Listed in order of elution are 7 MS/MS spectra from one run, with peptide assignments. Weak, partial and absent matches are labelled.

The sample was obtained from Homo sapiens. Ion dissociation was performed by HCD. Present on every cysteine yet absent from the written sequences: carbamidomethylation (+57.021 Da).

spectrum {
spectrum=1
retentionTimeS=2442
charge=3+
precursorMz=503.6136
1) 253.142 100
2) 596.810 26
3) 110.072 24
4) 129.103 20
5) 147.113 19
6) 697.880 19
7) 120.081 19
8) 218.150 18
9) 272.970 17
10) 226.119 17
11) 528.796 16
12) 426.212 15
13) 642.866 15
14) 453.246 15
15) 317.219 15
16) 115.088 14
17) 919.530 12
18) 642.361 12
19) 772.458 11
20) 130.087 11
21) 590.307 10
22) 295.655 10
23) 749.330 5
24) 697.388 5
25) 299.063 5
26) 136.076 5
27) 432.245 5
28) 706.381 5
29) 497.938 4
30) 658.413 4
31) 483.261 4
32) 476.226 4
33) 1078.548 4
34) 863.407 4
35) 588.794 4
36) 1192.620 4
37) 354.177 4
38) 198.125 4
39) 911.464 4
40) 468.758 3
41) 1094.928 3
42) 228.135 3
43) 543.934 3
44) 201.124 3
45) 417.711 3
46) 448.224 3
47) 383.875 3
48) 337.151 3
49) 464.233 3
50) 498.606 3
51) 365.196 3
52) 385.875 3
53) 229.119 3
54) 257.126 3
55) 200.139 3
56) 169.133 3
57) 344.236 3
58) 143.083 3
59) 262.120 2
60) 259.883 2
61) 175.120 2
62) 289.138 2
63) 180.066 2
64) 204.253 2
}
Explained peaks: imm H at 110.072 | imm F at 120.081 | y1-H2O at 129.103 | y1-NH3 at 130.087 | y1 at 147.113 | a2 at 198.125 | y2-H2O at 200.139 | y2-NH3 at 201.124 | y2 at 218.150 | b2 at 226.119 | internal NL at 228.135 | internal LD at 229.119 | internal QGA at 257.126 | internal FN at 262.120 | b6 2+ at 295.655 | y3 at 317.219 | b4-NH3 at 337.151 | b4 at 354.177 | internal GAVH at 365.196 | b8 2+ at 426.212 | y4 at 432.245 | b5 at 453.246 | prec-NH3 3+ at 497.938 | y9 2+ at 528.796 | b6 at 590.307 | b11 2+ at 596.810 | y12 2+ at 642.361 | y12 2+ isotope at 642.866 | y6 at 658.413 | y13-H2O 2+ at 697.388 | y13-NH3 2+ at 697.880 | y7 at 772.458 | y8 at 919.530 | b11 at 1192.620
Best candidate: PQGAVHFNLLDVAK
Conf.: 0.99
Explained intensity: 62% | Protein match: Growth/differentiation factor 3 (GDF3, Q9NR23)

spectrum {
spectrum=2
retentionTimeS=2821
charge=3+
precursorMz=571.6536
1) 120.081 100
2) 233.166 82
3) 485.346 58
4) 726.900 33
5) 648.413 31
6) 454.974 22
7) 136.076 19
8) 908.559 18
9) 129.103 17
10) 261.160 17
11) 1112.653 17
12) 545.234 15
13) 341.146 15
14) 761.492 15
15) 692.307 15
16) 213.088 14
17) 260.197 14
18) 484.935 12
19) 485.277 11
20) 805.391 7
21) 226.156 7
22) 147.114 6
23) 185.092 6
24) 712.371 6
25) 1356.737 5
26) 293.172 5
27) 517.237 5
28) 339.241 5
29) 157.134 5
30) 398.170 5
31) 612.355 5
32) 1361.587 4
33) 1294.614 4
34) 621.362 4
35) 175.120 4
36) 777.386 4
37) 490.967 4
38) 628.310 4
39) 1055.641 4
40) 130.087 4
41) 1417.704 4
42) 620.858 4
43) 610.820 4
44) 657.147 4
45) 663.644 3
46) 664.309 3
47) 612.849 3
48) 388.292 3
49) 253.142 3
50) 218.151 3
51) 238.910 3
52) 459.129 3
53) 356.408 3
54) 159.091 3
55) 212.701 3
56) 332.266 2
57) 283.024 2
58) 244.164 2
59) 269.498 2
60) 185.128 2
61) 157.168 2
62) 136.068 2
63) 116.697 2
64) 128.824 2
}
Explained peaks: imm F at 120.081 | imm Y at 136.076 | internal PD-CO at 185.092 | internal PD at 213.088 | internal PK at 226.156 | a2 at 233.166 | y2 at 260.197 | b2 at 261.160 | internal PDQ at 341.146 | y3 at 388.292 | internal PDQG at 398.170 | y12 3+ at 484.935 | y4 at 485.346 | internal PDQGF at 545.234 | y10 2+ at 620.858 | y10 2+ isotope at 621.362 | y5 at 648.413 | internal PDQGFF at 692.307 | y12 2+ at 726.900 | y6 at 761.492 | b7 at 805.391 | y7 at 908.559 | y8 at 1055.641 | y9 at 1112.653
Best candidate: FLPDQGFFLYPKKI
Conf.: 0.99
Explained intensity: 74% | Protein match: Growth/differentiation factor 3 (GDF3, Q9NR23)

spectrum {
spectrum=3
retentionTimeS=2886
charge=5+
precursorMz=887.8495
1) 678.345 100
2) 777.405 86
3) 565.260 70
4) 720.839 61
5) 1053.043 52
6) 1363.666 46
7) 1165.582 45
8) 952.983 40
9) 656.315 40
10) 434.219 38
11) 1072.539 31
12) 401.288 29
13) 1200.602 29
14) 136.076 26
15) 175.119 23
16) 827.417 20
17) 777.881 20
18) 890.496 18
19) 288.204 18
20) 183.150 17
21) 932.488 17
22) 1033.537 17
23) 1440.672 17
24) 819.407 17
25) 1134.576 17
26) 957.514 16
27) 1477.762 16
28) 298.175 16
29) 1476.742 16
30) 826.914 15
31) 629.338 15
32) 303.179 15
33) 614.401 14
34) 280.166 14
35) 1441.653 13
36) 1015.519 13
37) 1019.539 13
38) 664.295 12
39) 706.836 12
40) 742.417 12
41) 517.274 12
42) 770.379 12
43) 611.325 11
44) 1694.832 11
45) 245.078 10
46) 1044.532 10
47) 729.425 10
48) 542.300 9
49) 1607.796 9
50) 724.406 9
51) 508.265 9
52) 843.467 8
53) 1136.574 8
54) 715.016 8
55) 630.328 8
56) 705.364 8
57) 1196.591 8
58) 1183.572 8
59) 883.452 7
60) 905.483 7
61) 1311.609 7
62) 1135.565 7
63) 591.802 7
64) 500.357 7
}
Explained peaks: imm Y at 136.076 | y1 at 175.119 | internal LSP-H2O at 280.166 | y2 at 288.204 | internal LSP at 298.175 | y3 at 401.288 | y4 at 500.357 | internal PISML at 542.300 | y10-H2O 2+ at 591.802 | y5 at 614.401 | internal PISMLY at 705.364 | y6 at 729.425 | y7 at 843.467 | y16 2+ at 952.983 | y8 at 957.514 | y18-NH3 2+ at 1044.532 | y18 2+ at 1053.043 | y9 at 1072.539 | y10-NH3 at 1183.572 | y10 at 1200.602 | y11 at 1363.666 | y12 at 1476.742 | y13 at 1607.796 | y14 at 1694.832
Best candidate: MQALMHAVDPEIPQAVCIPTKLSPISMLYQDNNDNVILR
Conf.: 0.90
Explained intensity: 35% | Protein match: Growth/differentiation factor 3 (GDF3, Q9NR23)

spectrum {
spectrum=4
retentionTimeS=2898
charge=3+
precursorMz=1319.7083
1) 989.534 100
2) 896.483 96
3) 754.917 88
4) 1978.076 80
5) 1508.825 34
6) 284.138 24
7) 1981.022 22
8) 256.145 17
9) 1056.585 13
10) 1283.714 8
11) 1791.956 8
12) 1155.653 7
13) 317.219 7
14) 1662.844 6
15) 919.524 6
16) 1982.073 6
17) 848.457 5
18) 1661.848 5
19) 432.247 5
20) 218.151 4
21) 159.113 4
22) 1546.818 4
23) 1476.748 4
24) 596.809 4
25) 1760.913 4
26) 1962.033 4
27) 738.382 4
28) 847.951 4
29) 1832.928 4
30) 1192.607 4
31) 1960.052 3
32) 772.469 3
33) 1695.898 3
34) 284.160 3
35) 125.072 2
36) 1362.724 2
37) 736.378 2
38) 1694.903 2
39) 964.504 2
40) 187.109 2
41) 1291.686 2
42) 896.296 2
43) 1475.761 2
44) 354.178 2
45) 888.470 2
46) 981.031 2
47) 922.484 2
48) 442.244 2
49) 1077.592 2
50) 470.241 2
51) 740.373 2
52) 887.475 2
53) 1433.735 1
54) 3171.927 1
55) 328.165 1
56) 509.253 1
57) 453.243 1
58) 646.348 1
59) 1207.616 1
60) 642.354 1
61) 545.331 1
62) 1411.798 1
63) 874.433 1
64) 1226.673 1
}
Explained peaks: y3 2+ at 159.113 | internal SV at 187.109 | y2 at 218.151 | internal PW-CO at 256.145 | internal PW at 284.138 | internal SVP at 284.160 | y3 at 317.219 | internal PQGA at 354.178 | y4 at 432.247 | internal PQGAV at 453.243 | internal SVPW at 470.241 | internal PWPQ at 509.253 | y5 at 545.331 | y12 2+ at 642.354 | y14 2+ at 754.917 | y15 2+ at 847.951 | y15 2+ isotope at 848.457 | y16-H2O 2+ at 887.475 | y16 2+ at 896.483 | y8 at 919.524 | y18 2+ at 989.534 | y9 at 1056.585 | y10 at 1155.653 | y12 at 1283.714 | y14 at 1508.825 | y15 at 1694.903 | y15 isotope at 1695.898 | y16 at 1791.956 | y18-H2O at 1960.052 | y18 at 1978.076
Best candidate: HVWGQTTPKPGKM[Oxidation]FVLRSVPWPQGAVHFNLLDVAK
Conf.: 0.90
Explained intensity: 83% | Protein match: Growth/differentiation factor 3 (GDF3, Q9NR23)

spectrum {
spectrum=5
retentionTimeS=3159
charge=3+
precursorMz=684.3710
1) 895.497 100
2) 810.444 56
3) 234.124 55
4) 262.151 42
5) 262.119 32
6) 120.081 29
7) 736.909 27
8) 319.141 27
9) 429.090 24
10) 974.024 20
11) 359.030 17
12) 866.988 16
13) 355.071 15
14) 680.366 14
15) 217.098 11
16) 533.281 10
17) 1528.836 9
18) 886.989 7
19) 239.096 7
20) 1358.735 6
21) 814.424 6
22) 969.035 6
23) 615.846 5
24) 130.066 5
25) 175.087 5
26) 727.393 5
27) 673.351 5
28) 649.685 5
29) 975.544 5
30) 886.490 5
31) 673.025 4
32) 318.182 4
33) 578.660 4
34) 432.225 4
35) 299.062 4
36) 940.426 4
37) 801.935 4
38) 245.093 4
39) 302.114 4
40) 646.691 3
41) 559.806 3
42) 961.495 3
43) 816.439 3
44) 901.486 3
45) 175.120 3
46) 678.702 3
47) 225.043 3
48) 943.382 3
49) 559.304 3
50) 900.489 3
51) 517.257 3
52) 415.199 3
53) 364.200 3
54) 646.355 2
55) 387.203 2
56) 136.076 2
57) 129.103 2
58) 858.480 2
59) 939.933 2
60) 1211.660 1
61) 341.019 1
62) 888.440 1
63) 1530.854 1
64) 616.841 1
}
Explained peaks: imm F at 120.081 | a2 at 234.124 | b2-NH3 at 245.093 | b2 at 262.119 | b3-NH3 at 302.114 | b3 at 319.141 | b4-NH3 at 415.199 | b4 at 432.225 | y5 at 533.281 | y10 2+ at 559.304 | y10 2+ isotope at 559.806 | y11 2+ at 615.846 | y17 3+ at 646.355 | y17 3+ isotope at 646.691 | prec-NH3 3+ at 678.702 | y12 2+ at 680.366 | y13 2+ at 736.909 | y14-NH3 2+ at 801.935 | y14 2+ at 810.444 | y15-NH3 2+ at 858.480 | y15 2+ at 866.988 | b15-H2O 2+ at 886.490 | y16-NH3 2+ at 886.989 | y16 2+ at 895.497 | y17 2+ at 969.035
Best candidate: NFGLFLEILVKEDRDSGV
Conf.: 0.90
Explained intensity: 63% | Protein match: Growth/differentiation factor 3 (GDF3, Q9NR23)

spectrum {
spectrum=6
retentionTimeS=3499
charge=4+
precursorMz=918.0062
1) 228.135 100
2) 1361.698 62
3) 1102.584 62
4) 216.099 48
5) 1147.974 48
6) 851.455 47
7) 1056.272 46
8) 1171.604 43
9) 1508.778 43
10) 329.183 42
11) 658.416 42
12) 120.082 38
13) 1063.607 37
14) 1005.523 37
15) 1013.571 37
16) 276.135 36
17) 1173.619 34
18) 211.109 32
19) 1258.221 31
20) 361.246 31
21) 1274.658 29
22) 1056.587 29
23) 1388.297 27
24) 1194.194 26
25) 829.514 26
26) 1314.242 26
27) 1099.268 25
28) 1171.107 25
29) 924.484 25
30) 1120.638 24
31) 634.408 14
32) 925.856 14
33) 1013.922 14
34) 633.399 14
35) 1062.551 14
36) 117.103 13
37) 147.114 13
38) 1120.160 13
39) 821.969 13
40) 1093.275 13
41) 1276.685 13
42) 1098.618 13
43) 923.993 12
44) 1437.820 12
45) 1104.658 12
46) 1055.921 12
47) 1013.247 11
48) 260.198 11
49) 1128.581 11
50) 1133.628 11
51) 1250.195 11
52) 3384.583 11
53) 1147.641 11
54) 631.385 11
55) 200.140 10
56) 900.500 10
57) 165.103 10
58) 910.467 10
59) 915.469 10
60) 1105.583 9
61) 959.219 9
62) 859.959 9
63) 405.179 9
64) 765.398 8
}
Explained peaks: imm F at 120.082 | y1 at 147.114 | a2 at 200.140 | b2-NH3 at 211.109 | b2 at 228.135 | y2 at 260.198 | internal FQE at 405.179 | y5 at 633.399 | y14 2+ at 821.969 | y7 at 829.514 | y24 3+ at 925.856 | b17-NH3 2+ at 1005.523 | y26 3+ at 1013.247 | y27 3+ at 1056.272 | b18 2+ at 1062.551 | y9 at 1104.658 | y20 2+ at 1120.638 | y29 3+ at 1147.974 | y21 2+ at 1194.194 | y22 2+ at 1258.221 | b22-NH3 2+ at 1274.658 | y24 2+ at 1388.297 | y25 2+ at 1437.820
Best candidate: VQFQEYVFLQFLGLDKAPSPQ[Deamidated]KFQPVPYILK
Conf.: 0.65
Other possibilities: VQFQEYVFLQFLGLDKAPSPQKFQPVPYILK isolated at M+1 (0.10); VQFQEYVFLQ[Deamidated]FLGLDKAPSPQKFQPVPYILK (0.10); VQFQEYVFLQFLGLDKAPSPQKFQ[Deamidated]PVPYILK (0.10)
Protein match: Growth/differentiation factor 3 (GDF3, Q9NR23)

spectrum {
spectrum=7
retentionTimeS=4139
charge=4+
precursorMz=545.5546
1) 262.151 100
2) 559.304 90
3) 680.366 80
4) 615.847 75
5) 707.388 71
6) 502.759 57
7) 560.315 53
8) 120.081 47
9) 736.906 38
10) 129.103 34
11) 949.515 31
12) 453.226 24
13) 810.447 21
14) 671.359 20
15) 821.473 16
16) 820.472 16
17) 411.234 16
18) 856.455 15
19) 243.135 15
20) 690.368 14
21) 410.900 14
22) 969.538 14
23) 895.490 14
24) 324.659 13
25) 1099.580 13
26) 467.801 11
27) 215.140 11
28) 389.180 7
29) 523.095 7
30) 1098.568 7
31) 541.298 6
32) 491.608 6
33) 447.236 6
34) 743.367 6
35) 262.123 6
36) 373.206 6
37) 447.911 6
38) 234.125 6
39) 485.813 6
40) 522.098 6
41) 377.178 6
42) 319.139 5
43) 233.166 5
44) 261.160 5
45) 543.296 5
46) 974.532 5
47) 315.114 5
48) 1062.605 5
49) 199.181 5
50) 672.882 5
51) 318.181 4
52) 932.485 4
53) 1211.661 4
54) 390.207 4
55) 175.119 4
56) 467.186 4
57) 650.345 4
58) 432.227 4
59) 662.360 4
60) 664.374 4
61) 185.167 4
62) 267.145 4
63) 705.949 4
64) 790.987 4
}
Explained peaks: imm F at 120.081 | internal LE-CO at 215.140 | internal LF-CO at 233.166 | internal LE at 243.135 | internal LF at 261.160 | y5 2+ at 267.145 | internal FGL at 318.181 | y6 2+ at 324.659 | y10 3+ at 373.206 | y7 2+ at 389.180 | b3 at 390.207 | y11 3+ at 410.900 | y11 3+ isotope at 411.234 | internal NFGL at 432.227 | b4 at 447.236 | y8 2+ at 453.226 | y13 3+ at 491.608 | y9 2+ at 502.759 | prec-NH3 4+ at 541.298 | b5-NH3 at 543.296 | y10 2+ at 559.304 | b5 at 560.315 | y11 2+ at 615.847 | y12-H2O 2+ at 671.359 | y12 2+ at 680.366 | b6-NH3 at 690.368 | b6 at 707.388 | y13 2+ at 736.906 | y14 2+ at 810.447 | b7 at 820.472 | b7 isotope at 821.473 | y16 2+ at 895.490 | b8-NH3 at 932.485 | b8 at 949.515 | b9 at 1062.605 | y10-H2O at 1099.580
Best candidate: KNFGLFLEILVKEDRDSGV
Conf.: 0.99
Explained intensity: 74% | Protein match: Growth/differentiation factor 3 (GDF3, Q9NR23)